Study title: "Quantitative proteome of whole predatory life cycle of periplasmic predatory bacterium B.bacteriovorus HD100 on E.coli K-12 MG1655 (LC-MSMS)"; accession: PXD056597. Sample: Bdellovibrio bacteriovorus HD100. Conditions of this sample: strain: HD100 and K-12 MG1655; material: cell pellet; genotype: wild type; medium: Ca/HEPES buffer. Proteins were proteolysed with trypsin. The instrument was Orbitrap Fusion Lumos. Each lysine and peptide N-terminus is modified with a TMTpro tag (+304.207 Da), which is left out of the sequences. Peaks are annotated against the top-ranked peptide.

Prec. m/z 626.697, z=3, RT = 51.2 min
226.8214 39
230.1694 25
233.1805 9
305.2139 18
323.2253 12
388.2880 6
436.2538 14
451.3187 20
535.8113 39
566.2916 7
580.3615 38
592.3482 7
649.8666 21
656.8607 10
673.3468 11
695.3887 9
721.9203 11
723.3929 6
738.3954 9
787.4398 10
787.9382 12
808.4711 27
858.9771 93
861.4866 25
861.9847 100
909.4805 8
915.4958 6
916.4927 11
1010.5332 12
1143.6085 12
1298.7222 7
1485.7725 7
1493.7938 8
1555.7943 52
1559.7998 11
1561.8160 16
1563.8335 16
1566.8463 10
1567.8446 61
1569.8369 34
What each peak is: 451.32 is y1, 580.36 is y2, 695.39 is y3, 808.47 is y4, 1010.53 is y6, 721.92 is y7^2, 436.25 is b1, 535.81 is b4^2, 592.35 is b5^2, 1298.72 is b6, 649.87 is b6^2, 305.21 is cleaved tag
Proposed peptides:
  MKSDLDEK (confidence 0.99)
Intensity explained: 26% | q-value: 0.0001 | Protein: Putative amidase (Bd2708, Q6MJR1) | Position in protein: 392-399 | Precursor neutral mass: 1877.069 Da